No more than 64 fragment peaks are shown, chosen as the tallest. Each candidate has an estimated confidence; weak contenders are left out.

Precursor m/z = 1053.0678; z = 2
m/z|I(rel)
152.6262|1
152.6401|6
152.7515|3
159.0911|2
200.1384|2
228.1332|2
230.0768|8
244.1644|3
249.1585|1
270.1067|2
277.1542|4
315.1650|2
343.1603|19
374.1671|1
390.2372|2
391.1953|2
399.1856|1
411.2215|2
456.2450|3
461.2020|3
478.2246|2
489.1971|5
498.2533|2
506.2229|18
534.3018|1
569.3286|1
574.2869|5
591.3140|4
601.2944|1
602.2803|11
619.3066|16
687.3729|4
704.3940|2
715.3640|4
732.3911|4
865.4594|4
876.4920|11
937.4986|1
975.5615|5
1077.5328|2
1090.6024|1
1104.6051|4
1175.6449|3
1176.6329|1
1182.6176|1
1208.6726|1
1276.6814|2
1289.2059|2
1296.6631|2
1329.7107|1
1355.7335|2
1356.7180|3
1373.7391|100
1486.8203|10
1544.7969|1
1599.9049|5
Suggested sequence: DNLYLIPTAEVPLTNLYR (secure)
Modified residues: none
Calculated monoisotopic mass: 2104.1205 Da
Share of listed intensity explained: 83%
Cleavages seen: 10 of 17
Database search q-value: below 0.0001
Organism: Aquifex aeolicus
Measured neutral mass: 2104.121 Da
Order not shown by the fragments: D1-N2, P12-R18
Explained peaks:
- y7, 876.4920
- y8, 975.5615
- y9, 1104.6051
- y10, 1175.6449
- y11, 1276.6814
- y12, 1373.7391
- y12++, 687.3729
- y13, 1486.8203
- y14, 1599.9049
- b2, 230.0768
- b3, 343.1603
- b4, 506.2229
- b5, 619.3066
- b6, 732.3911
- y12-H2O, 1355.7335
- y12-NH3, 1356.7180
- b4-NH3, 489.1971
- b5-H2O, 601.2944
- b5-NH3, 602.2803
- b6-NH3, 715.3640
- a3, 315.1650
- a5, 591.3140
- a6, 704.3940
- int(NL-CO), 200.1384
- int(NL), 228.1332
- int(LY-CO), 249.1585
- int(LY), 277.1542
- int(LYL), 390.2372
- int(NLY), 391.1953
- int(PTAE), 399.1856
- int(PTAEV), 498.2533

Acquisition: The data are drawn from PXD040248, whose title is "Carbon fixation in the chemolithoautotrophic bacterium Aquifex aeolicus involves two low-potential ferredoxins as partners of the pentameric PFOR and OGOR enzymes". The sample comes from Aquifex aeolicus. The sample: strain: VF5; material: cells; medium: SME mineral medium with H2/CO2 and thiosulfate; time: late exponential phase; extract: soluble fraction. Digestion protease: trypsin. Precursors were fragmented using HCD; instrument: Q Exactive.